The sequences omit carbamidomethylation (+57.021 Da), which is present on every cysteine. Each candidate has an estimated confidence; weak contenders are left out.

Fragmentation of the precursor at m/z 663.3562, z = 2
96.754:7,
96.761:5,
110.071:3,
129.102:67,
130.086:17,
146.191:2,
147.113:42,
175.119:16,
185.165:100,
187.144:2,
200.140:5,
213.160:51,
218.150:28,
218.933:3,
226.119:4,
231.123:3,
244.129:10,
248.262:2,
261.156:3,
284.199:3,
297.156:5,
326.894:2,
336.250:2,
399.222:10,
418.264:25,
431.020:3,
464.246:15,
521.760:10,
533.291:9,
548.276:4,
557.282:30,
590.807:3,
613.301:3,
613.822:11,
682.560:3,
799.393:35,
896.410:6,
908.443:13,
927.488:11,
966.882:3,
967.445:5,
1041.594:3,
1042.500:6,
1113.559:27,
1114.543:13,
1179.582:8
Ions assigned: {"y1": 147.113, "y2": 218.150, "y4": 418.264, "y5": 533.291, "y7": 799.393, "y8": 927.488, "y8++": 464.246, "y9++": 521.760, "y10": 1113.559, "y10++": 557.282, "y11++": 613.822, "b2": 213.160, "b3": 284.199, "b4": 399.222, "b8": 908.443, "y1-H2O": 129.102, "y1-NH3": 130.086, "y2-H2O": 200.140, "y10-H2O++": 548.276, "a2": 185.165, "internal DK": 244.129, "H immonium": 110.071}
Assignment: VIADKHEDSLAK
Estimated confidence: confident
Runners-up: -
Modified residues: none | Molecular formula: C57H96N16O20 | Mass error: -0.6 ppm | Cleavages seen: 9 of 11 | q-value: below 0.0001 | Measured neutral mass: 1324.698 Da | Order not fixed by the main ion series: H6-E7, S9-L10

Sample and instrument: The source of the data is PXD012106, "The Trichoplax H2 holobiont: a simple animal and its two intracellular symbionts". The sample was taken from Trichoplax sp. H2. Experimental condition: material: whole animals. Proteolysis: trypsin. The fragmentation method was HCD, and the measurements were made on Q Exactive.